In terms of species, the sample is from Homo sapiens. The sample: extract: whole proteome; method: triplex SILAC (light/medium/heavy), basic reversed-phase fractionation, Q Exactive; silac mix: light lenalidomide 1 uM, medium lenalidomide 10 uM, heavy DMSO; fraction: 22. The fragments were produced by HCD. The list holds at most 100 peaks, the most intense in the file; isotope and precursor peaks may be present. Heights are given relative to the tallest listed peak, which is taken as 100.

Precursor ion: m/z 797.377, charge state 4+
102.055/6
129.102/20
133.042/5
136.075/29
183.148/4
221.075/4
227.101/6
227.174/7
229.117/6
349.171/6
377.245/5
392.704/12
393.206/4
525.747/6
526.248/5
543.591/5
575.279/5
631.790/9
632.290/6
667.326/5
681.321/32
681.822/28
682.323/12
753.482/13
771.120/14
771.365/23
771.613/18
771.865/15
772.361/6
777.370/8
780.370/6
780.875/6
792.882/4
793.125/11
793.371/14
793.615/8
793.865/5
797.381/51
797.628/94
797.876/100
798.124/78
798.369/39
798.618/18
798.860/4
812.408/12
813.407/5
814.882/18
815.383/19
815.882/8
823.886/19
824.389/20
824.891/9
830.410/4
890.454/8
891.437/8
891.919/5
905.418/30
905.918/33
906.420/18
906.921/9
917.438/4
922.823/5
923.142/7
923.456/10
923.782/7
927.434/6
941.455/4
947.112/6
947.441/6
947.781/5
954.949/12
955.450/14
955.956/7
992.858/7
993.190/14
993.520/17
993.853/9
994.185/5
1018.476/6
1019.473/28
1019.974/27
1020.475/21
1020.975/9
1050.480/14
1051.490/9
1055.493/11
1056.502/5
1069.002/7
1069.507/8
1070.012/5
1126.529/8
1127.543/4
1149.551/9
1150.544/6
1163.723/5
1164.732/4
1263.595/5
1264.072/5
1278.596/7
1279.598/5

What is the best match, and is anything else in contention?
IRRNEDEEGYVPTSYVEVC[Carbamidomethyl]LDKNAKDS, probability 99%

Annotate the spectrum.
- y2, 221.075
- y3, 349.171
- y7, 777.370
- y8, 890.454
- y9, 1050.480
- y9(2+), 525.747
- y10, 1149.551
- y10(2+), 575.279
- y11, 1278.596
- b6(2+), 392.704
- b10(2+), 631.790
- b11(2+), 681.321
- b13(2+), 780.370
- b14(2+), 823.886
- b15(2+), 905.418
- b16(2+), 954.949
- b17(2+), 1019.473
- b18(2+), 1069.002
- b13-H2O(2+), 771.365
- b14-H2O(2+), 814.882
- precursor-H2O(4+), 792.882
- precursor-NH3(4+), 793.125
- precursor(4+), 797.381
- int(VE), 229.117
- Imm-E, 102.055
- Imm-C(cam), 133.042
- Imm-Y, 136.075
- b6(2+) M+1, 393.206
- y9(2+) M+1, 526.248
- b10(2+) M+1, 632.290
- b11(2+) M+1, 681.822
- b11(2+) M+2, 682.323
- b13-H2O(2+) M+1, 771.865
- b13-H2O(2+) M+2, 772.361
- b13(2+) M+1, 780.875
- precursor-NH3(4+) M+1, 793.371
- precursor-NH3(4+) M+2, 793.615
- precursor-NH3(4+) M+3, 793.865
- precursor(4+) M+1, 797.628
- precursor(4+) M+2, 797.876
- precursor(4+) M+3, 798.124
- b14-H2O(2+) M+1, 815.383
- b14-H2O(2+) M+2, 815.882
- b14(2+) M+1, 824.389
- b14(2+) M+2, 824.891
- b15(2+) M+1, 905.918
- b15(2+) M+2, 906.420
- b15(2+) M+3, 906.921
- b16(2+) M+1, 955.450
- b16(2+) M+2, 955.956
- b17(2+) M+1, 1019.974
- b17(2+) M+2, 1020.475
- b17(2+) M+3, 1020.975
- y9 M+1, 1051.490
- b18(2+) M+1, 1069.507
- b18(2+) M+2, 1070.012
- y10 M+1, 1150.544
- y11 M+1, 1279.598

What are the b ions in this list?
b6, b10, b11, b13, b14, b15, b16, b17 and b18.

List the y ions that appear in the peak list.
y2, y3, y7, y8, y9, y10 and y11.